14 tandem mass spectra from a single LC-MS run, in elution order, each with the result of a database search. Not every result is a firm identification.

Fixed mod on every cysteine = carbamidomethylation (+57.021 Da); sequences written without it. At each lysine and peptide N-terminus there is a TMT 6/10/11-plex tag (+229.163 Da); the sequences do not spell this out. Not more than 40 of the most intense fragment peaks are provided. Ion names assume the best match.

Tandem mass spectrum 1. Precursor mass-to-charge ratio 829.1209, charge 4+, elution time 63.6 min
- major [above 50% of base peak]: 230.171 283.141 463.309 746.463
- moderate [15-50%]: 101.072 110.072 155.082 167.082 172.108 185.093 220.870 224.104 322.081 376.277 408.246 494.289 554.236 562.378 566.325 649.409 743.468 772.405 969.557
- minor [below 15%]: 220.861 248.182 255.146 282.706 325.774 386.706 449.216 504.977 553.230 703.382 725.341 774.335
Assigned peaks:
376.277 y1 +K
463.309 y2 +S
562.378 y3 +V
649.409 y4 +S
746.463 y5 +P
566.325 b4
703.382 b5 +H
408.246 y6-H3PO4^2
969.557 y8-H3PO4
772.405 b6-H3PO4
386.706 b6-H3PO4^2
155.082 int GP
167.082 int PS-H2O
185.093 int PS
283.141 int PGQ
322.081 int S[Phospho]GP
101.072 immonium Q
110.072 immonium H
230.171 cleaved tag
Peptide call: GAHAHS[Phospho]GPTSAGSSSVPS[Phospho]PGQPGS[Phospho]PSVSK
Confidence: speculative
Competing matches: GAHAHS[Phospho]GPTSAGSSS[Phospho]VPSPGQPGS[Phospho]PSVSK (speculative); GAHAHS[Phospho]GPTS[Phospho]AGSSSVPSPGQPGS[Phospho]PSVSK (speculative); GAHAHS[Phospho]GPTSAGSS[Phospho]SVPSPGQPGS[Phospho]PSVSK (speculative)

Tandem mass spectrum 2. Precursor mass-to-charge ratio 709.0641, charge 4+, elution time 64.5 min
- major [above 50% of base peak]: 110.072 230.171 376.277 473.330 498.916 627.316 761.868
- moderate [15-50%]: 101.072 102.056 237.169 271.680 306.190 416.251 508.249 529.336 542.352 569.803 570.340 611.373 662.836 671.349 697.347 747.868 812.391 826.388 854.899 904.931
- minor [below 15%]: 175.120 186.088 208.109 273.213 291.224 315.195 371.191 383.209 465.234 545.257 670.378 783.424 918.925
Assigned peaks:
376.277 y1 +K
473.330 y2 +P
237.169 y2^2
416.251 b1 +W
529.336 b2 +L
569.803 b8^2
627.316 b9^2 +D
662.836 b10^2 +A
542.352 y3-H3PO4
271.680 y3-H3PO4^2
315.195 y4-H3PO4^2
697.347 b11-H3PO4^2
761.868 b12-H3PO4^2
826.388 b13-H3PO4^2
854.899 b14-H3PO4^2
918.925 b15-H3PO4^2
186.088 int GQ
101.072 immonium Q
102.056 immonium E
110.072 immonium H
230.171 cleaved tag
Peptide call: WLHSGRGDDAS[Phospho]EEGQNGSS[Phospho]PK at M+1
Confidence: firm
Protein's organism: Mus musculus

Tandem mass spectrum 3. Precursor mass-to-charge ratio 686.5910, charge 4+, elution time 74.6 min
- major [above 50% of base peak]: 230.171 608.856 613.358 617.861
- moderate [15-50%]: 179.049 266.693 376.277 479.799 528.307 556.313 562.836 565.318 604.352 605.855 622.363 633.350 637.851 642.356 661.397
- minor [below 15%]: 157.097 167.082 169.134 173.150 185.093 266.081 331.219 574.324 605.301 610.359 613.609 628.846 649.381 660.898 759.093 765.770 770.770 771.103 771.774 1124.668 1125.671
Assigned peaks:
376.277 y1 +K
266.693 y2^2 +R
479.799 y6^2
331.219 b1 +T
1124.668 y8-H3PO4
562.836 y8-H3PO4^2
660.898 y10-H3PO4^2
230.171 cleaved tag
1125.671 y8-H3PO4 iso1
Peptide call: TS[Phospho]SKESS[Phospho]PVPS[Phospho]PTLDRK
Confidence: speculative
Competing matches: TSS[Phospho]KESS[Phospho]PVPS[Phospho]PTLDRK (speculative); TSSKES[Phospho]S[Phospho]PVPS[Phospho]PTLDRK (speculative)

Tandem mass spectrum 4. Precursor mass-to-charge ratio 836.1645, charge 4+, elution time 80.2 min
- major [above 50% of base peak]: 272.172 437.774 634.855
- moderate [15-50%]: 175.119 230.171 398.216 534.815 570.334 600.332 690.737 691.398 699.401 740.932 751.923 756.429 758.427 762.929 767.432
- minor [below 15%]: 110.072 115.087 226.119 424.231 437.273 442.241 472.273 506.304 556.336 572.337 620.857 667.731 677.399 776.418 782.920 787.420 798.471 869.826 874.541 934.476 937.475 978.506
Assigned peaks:
175.119 y1 +R
272.172 y2 +P
874.541 b4
437.774 b4^2
506.304 b5^2 +H
534.815 b6^2 +G
570.334 b7^2 +A
634.855 b8^2 +E
691.398 b9^2 +I
740.932 b10^2 +V
667.731 b12^3 +YK
442.241 y4-H3PO4
110.072 immonium H
230.171 cleaved tag
Peptide call: AKTDHGAEIVYKS[Phospho]PVVS[Phospho]GDTS[Phospho]PR
Confidence: tentative
Competing matches: AKTDHGAEIVY[Phospho]KS[Phospho]PVVSGDTS[Phospho]PR (speculative); AKTDHGAEIVY[Phospho]KSPVVS[Phospho]GDTS[Phospho]PR (speculative); AKTDHGAEIVYKS[Phospho]PVVS[Phospho]GDT[Phospho]SPR (speculative)
Protein's organism: Mus musculus

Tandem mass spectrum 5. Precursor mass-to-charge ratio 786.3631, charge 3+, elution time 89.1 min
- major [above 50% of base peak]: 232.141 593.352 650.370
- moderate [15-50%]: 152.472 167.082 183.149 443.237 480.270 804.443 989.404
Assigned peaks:
232.141 y2 +GR
443.237 y4 +PN
480.270 b2 +SY
593.352 b3 +L
650.370 b4 +G
804.443 b6 +PG
Peptide call: SYLGPGSTS[Phospho]PLDNSNNPNGR at M+1
Confidence: tentative
Competing matches: SYLGPGSTSPLDNS[Phospho]NNPNGR at M+1 (speculative); SYLGPGST[Phospho]SPLDNSNNPNGR at M+1 (speculative); SYLGPGS[Phospho]TSPLDNSNNPNGR at M+1 (speculative)

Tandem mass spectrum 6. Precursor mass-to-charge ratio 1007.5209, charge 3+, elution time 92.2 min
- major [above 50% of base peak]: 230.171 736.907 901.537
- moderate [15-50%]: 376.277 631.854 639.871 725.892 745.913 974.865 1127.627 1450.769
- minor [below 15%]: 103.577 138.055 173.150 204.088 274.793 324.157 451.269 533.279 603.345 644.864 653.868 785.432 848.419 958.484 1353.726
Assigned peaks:
376.277 y1 +K
901.537 y7
451.269 y7^2
1127.627 y9 +PE
1353.726 y11 +PE
1450.769 y12 +P
725.892 y12^2
644.864 b8-H3PO4^2
736.907 b10-H3PO4^2
785.432 b11-H3PO4^2
974.865 prec-H3PO4^3
324.157 int PPE
230.171 cleaved tag
Peptide call: T[Phospho]SN[Deamidated]SVEKTPSPPEPEPAGTAQK
Confidence: good
Protein's organism: Mus musculus

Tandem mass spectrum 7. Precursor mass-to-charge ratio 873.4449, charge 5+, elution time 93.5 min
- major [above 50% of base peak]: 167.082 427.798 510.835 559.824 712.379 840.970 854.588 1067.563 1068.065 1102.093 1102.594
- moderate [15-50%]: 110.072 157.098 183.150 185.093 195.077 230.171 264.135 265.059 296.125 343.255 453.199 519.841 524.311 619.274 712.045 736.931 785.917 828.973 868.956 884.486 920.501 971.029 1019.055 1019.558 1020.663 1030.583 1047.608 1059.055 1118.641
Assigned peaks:
1047.608 y10
524.311 y10^2
1118.641 y11 +A
559.824 y11^2
840.970 y16^2
884.486 y17^2 +S
1019.055 y20^2 +PTA
343.255 b1 +I
1030.583 y10-NH3
1102.093 y22-H3PO4^2
854.588 b4-H3PO4
427.798 b4-H3PO4^2
785.917 b10-H3PO4^2
453.199 int PPEE
110.072 immonium H
230.171 cleaved tag
1019.558 y20^2 iso1
1102.594 y22-H3PO4^2 iso1
Peptide call: IAKT[Phospho]PS[Phospho]PPEEPSPLPS[Phospho]PTASPNHTLAPASPAPVRPR
Confidence: tentative
Competing matches: IAKT[Phospho]PSPPEEPS[Phospho]PLPS[Phospho]PTASPNHTLAPASPAPVRPR (speculative)

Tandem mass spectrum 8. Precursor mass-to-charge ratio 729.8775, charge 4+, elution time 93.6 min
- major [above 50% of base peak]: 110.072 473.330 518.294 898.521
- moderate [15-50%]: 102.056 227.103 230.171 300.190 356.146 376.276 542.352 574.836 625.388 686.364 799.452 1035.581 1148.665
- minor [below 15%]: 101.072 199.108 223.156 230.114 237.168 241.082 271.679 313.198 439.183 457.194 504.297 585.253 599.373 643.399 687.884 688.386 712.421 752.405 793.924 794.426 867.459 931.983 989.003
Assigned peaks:
376.276 y1 +K
473.330 y2 +P
237.168 y2^2
686.364 b5
799.452 b6 +L
898.521 b7 +V
1035.581 b8 +H
518.294 b8^2
1148.665 b9 +I
574.836 b9^2
687.884 b11^2 +PE
752.405 b12^2 +E
542.352 y3-H3PO4
271.679 y3-H3PO4^2
643.399 y4-H3PO4
793.924 b13-H2O^2
199.108 int PE-CO
227.103 int PE
230.114 int TQ
356.146 int PEE
457.194 int PEET
585.253 int PEETQ
101.072 immonium Q
102.056 immonium E
110.072 immonium H
230.171 cleaved tag
688.386 b11^2 iso1
794.426 b13-H2O^2 iso1
Peptide call: PGSSQLVHIPEETQENISTS[Phospho]PK
Confidence: firm
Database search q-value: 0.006; Protein's organism: Mus musculus

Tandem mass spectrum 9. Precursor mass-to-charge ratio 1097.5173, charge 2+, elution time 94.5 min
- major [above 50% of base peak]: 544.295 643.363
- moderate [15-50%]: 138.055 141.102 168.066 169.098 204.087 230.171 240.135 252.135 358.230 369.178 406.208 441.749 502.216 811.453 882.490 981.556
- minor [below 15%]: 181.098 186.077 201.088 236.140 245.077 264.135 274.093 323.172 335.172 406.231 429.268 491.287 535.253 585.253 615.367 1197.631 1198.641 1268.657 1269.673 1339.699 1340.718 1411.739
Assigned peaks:
502.216 y5
358.230 b1 +Q
429.268 b2 +A
544.295 b3 +D
643.363 b4 +V
811.453 b6 +PA
882.490 b7 +A
981.556 b8 +V
1197.631 b10 +TD
1339.699 b12 +AA
245.077 y2-H2O
585.253 y6-H3PO4
615.367 a4
141.102 int PA-CO
169.098 int PA
201.088 int AE
240.135 int PAA
369.178 int PAAE
230.171 cleaved tag
1198.641 b10 iso1
Peptide call: QADVPAAVTDAAATT[Phospho]PAAED
Confidence: good
Competing matches: QADVPAAVTDAAAT[Phospho]TPAAED (speculative)
Protein's organism: Mus musculus; Termini: one end was not made by the enzyme

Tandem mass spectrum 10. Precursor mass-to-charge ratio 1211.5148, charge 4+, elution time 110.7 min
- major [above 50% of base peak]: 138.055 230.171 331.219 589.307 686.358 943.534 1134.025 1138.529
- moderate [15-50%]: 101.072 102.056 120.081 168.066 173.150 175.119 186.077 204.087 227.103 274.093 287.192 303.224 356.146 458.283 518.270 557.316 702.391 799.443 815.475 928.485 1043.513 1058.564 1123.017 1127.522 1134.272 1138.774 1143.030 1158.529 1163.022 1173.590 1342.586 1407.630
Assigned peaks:
175.119 y1 +R
518.270 y5
589.307 y6 +A
702.391 y7 +I
815.475 y8 +L
943.534 y9 +Q
1058.564 y10 +D
1173.590 y11 +D
331.219 b1 +T
557.316 b3 +PE
686.358 b4 +E
799.443 b5 +L
928.485 b6 +E
1043.513 b7 +D
1342.586 b10-H3PO4
303.224 a1
227.103 int PE
356.146 int PEE
101.072 immonium Q
102.056 immonium E
120.081 immonium F
230.171 cleaved tag
Peptide call: TPEELEDDS[Phospho]DFEQEDYDVRS[Phospho]RTS[Phospho]VQTEDDQLIAGQSAR
Confidence: speculative
Competing matches: TPEELEDDS[Phospho]DFEQEDYDVRSRTS[Phospho]VQT[Phospho]EDDQLIAGQSAR (speculative); TPEELEDDS[Phospho]DFEQEDYDVRS[Phospho]RTSVQT[Phospho]EDDQLIAGQSAR (speculative); TPEELEDDS[Phospho]DFEQEDYDVRSRT[Phospho]S[Phospho]VQTEDDQLIAGQSAR (speculative)

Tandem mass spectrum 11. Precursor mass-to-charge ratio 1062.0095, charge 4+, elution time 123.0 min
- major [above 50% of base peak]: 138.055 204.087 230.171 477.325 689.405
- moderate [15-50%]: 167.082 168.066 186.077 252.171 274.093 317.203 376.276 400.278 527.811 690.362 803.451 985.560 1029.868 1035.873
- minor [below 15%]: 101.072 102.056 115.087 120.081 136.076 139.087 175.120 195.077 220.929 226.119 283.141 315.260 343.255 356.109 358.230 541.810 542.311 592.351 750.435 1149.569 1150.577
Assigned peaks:
376.276 y1 +K
477.325 y2 +T
592.351 y3 +D
689.405 y4 +P
317.203 b1 +S
690.362 b4 +PFE
803.451 b5 +I
985.560 b7-H3PO4
226.119 int APG
283.141 int PGQ
101.072 immonium Q
102.056 immonium E
120.081 immonium F
230.171 cleaved tag
Peptide call: SPFEIIS[Phospho]PPAS[Phospho]PPEM[Oxidation]TGQRVPSAPGQES[Phospho]PVPDTK
Confidence: speculative
Competing matches: SPFEIIS[Phospho]PPASPPEM[Oxidation]TGQRVPS[Phospho]APGQES[Phospho]PVPDTK (speculative); SPFEIIS[Phospho]PPAS[Phospho]PPEM[Oxidation]TGQRVPS[Phospho]APGQESPVPDTK (speculative)

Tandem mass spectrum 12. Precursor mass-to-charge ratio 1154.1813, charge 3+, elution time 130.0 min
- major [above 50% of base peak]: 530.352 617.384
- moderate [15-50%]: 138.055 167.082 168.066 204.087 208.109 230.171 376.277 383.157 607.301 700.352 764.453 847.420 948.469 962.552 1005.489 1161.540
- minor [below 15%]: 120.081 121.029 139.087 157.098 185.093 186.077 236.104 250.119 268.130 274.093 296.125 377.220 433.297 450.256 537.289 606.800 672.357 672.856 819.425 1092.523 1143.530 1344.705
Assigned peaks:
376.277 y1 +K
433.297 y2 +G
530.352 y3 +P
617.384 y4 +S
764.453 y5 +F
962.552 y7 +PT
450.256 b2 +GY
537.289 b3 +S
700.352 b4 +Y
847.420 b5 +F
948.469 b6 +T
1005.489 b7 +G
1092.523 b8 +S
1344.705 y11-H3PO4
672.856 y11-H3PO4^2
1161.540 b9-H2O
672.357 a4
819.425 a5
157.098 int SP-CO
167.082 int SP-H2O
185.093 int SP
120.081 immonium F
230.171 cleaved tag
Peptide call: GYSYFTGSSPPLS[Phospho]PST[Phospho]PSES[Phospho]PTFSPGK
Confidence: tentative
Competing matches: GYSYFTGSSPPLS[Phospho]PS[Phospho]TPSES[Phospho]PTFSPGK (speculative); GYSYFTGSSPPLS[Phospho]PST[Phospho]PS[Phospho]ESPTFSPGK (speculative); GYSYFTGSSPPLSPS[Phospho]T[Phospho]PSES[Phospho]PTFSPGK (speculative)
Protein's organism: Mus musculus

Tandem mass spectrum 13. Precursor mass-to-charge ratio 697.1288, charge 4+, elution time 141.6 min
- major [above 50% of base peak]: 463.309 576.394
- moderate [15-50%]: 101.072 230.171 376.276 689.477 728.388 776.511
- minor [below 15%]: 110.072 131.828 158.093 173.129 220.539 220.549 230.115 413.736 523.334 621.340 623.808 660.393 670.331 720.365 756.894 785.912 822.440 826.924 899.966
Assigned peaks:
376.276 y1 +K
463.309 y2 +S
576.394 y3 +L
689.477 y4 +I
776.511 y5 +S
523.334 b2 +HR
660.393 b3 +H
670.331 b10^2
413.736 b5-H3PO4^2
621.340 b10-H3PO4^2
728.388 b12-H3PO4^2
756.894 b13-H3PO4^2
899.966 b16-H3PO4^2
230.115 int TQ
101.072 immonium Q
110.072 immonium H
230.171 cleaved tag
Peptide call: HRHPS[Phospho]LASSGVN[Deamidated]GGTQLSILSK
Confidence: good
Protein's organism: Mus musculus

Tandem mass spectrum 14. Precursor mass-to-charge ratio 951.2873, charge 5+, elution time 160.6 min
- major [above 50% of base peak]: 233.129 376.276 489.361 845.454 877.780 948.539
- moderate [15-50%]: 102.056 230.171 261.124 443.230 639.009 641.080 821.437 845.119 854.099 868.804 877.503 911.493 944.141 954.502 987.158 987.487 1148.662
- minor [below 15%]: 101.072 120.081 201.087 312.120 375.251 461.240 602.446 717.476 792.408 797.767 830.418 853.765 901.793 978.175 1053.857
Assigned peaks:
376.276 y1 +K
489.361 y2 +I
602.446 y3 +L
717.476 y4 +D
877.503 y5 +C
948.539 y6 +A
1148.662 y8 +SI
639.009 b10^3
792.408 b14^3
830.418 b15^3 +N
854.099 b16^3 +A
877.780 b17^3 +A
944.141 b19^3 +AQ
987.158 b20^3 +E
1053.857 b22^3 +AE
201.087 int EA
233.129 int PY-CO
261.124 int PY
461.240 int PYIS
101.072 immonium Q
102.056 immonium E
120.081 immonium F
230.171 cleaved tag
987.487 b20^3 iso1
Peptide call: TS[Phospho]DSKEEIKEPESFNAAAQEAEAPYISIACDLIK at M+1
Confidence: speculative
Competing matches: TSDSKEEIKEPES[Phospho]FNAAAQEAEAPYISIACDLIK at M+1 (speculative); TSDS[Phospho]KEEIKEPESFNAAAQEAEAPYISIACDLIK at M+1 (speculative); T[Phospho]SDSKEEIKEPESFNAAAQEAEAPYISIACDLIK at M+1 (speculative)

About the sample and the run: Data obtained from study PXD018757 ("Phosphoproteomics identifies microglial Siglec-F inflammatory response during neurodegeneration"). The analysed material came from Mus musculus. The sample: method: TMT labelled, phosphopeptide enrichment, LC-MS/MS. Enzyme used for proteolysis: trypsin. Which fragmentation method? HCD.